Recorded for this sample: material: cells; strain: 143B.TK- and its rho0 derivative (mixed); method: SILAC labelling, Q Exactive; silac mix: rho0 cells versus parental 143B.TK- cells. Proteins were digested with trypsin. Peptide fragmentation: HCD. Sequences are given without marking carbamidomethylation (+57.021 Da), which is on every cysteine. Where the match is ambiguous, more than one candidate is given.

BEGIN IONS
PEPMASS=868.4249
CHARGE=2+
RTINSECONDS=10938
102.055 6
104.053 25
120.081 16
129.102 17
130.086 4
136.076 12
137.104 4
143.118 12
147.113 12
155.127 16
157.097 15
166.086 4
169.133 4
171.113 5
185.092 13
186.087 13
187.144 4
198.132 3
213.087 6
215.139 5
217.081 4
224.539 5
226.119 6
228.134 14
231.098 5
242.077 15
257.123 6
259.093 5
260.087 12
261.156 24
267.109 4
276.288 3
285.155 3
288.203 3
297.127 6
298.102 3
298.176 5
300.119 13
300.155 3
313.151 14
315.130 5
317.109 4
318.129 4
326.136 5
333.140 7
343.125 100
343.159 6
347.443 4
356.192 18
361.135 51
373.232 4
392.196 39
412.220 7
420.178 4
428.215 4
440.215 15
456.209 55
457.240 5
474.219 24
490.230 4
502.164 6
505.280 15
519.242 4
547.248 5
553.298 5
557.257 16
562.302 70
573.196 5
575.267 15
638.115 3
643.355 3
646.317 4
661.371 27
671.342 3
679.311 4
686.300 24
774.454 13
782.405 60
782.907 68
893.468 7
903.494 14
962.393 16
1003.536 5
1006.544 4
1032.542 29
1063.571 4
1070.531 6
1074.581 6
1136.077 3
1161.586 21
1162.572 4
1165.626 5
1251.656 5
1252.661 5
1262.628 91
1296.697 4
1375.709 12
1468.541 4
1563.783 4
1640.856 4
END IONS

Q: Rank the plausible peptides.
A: {"(carb)-SETITEEELVGLMNK": "99%"}

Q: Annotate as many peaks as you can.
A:
ion	m/z
imm E	102.055
imm M	104.053
y1-H2O	129.102
y1-NH3	130.086
int(GL-CO)	143.118
y1	147.113
int(VG)	157.097
int(GL)	171.113
int(TI-CO)	187.144
int(ET-H2O)	213.087
int(TI)	215.139
int(ET)	231.098
b2-H2O	242.077
int(EE)	259.093
b2	260.087
y2	261.156
a3	333.140
b3-H2O	343.125
b3	361.135
y3	392.196
b4-H2O	456.209
b4	474.219
y4	505.280
b5-H2O	557.257
y5	562.302
b5	575.267
y6	661.371
b6-H2O	686.300
y7	774.454
y8	903.494
b8	962.393
y9	1032.542
y10	1161.586
y11	1262.628
y12	1375.709